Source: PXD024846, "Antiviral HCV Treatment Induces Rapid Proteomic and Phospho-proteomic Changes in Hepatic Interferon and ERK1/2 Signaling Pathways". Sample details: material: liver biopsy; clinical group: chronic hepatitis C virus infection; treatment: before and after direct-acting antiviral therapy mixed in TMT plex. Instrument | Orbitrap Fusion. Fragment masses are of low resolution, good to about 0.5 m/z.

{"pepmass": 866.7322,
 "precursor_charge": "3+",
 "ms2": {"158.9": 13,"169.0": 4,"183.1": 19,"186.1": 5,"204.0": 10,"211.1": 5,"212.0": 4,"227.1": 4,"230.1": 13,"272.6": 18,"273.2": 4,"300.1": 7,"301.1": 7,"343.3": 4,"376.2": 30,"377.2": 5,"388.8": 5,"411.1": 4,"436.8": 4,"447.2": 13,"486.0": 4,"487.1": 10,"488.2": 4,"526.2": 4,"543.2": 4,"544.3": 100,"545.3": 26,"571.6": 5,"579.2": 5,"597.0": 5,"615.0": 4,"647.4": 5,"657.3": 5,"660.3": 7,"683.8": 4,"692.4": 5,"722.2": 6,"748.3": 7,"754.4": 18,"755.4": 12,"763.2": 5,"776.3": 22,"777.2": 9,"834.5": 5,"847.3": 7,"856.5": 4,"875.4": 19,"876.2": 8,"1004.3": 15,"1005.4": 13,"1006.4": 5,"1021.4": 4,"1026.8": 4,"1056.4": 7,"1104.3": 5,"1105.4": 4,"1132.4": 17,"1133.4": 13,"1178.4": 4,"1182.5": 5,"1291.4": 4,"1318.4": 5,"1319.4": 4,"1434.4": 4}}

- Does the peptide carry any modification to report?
  Yes, specifically a TMT 6/10/11-plex tag on the N-terminus, carbamidomethylation on C4, phosphorylation on S11 and a TMT 6/10/11-plex tag on K18.

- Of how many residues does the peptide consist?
  Residue count: 18.

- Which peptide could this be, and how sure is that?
  [+229.1629]-AADC[+57.0215]EVEQWDS[+79.9663]DEPIPAK[+229.1629]
Confidence in the match: 0.99

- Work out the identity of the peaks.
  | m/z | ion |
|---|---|
| 158.9 | imm. W |
| 272.6 | y3^2 |
| 301.1 | b1 |
| 376.2 | y1 |
| 377.2 | y1 M+1 |
| 447.2 | y2 |
| 487.1 | b3 |
| 488.2 | b3 M+1 |
| 544.3 | y3 |
| 545.3 | y3 M+1 |
| 657.3 | y4 |
| 754.4 | y5 |
| 776.3 | b5 |
| 777.2 | b5 M+1 |
| 847.3 | a6 |
| 875.4 | b6 |
| 876.2 | b6 M+1 |
| 1004.3 | b7 |
| 1056.4 | y15^2 |
| 1132.4 | b8 |
| 1133.4 | b8 M+1 |
| 1182.5 | y9-H3PO4 |
| 1318.4 | b9 |
| 1319.4 | b9 M+1 |

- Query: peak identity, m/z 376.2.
  The ion y1 gives the peak at m/z 376.2; it corresponds to the last residue (K), charge 1+.

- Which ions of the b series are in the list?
  b1, b3, b5, b6, b7, b8 and b9.